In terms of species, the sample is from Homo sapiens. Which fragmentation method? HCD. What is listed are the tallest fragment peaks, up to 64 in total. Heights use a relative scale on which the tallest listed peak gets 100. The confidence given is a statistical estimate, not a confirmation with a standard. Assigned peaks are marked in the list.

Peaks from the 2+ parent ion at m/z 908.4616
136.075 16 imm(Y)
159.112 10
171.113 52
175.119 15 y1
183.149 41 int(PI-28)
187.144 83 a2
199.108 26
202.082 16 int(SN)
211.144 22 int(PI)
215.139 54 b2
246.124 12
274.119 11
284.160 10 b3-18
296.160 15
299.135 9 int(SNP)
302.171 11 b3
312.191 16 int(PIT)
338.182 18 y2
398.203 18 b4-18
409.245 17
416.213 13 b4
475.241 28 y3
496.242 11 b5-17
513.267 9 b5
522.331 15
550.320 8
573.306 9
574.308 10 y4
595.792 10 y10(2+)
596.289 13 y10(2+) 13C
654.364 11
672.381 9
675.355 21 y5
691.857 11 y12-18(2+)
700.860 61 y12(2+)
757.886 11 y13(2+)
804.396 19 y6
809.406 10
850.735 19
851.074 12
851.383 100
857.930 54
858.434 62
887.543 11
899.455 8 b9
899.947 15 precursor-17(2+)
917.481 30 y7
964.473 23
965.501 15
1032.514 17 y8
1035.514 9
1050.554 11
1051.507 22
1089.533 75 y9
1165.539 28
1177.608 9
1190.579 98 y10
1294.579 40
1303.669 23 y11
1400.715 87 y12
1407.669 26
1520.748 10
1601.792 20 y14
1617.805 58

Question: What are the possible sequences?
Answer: TISNPITGDLETVHYR (prob. 0.99)

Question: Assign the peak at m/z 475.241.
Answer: m/z 475.241, ion y3, the last 3 residues (HYR), charge 1+.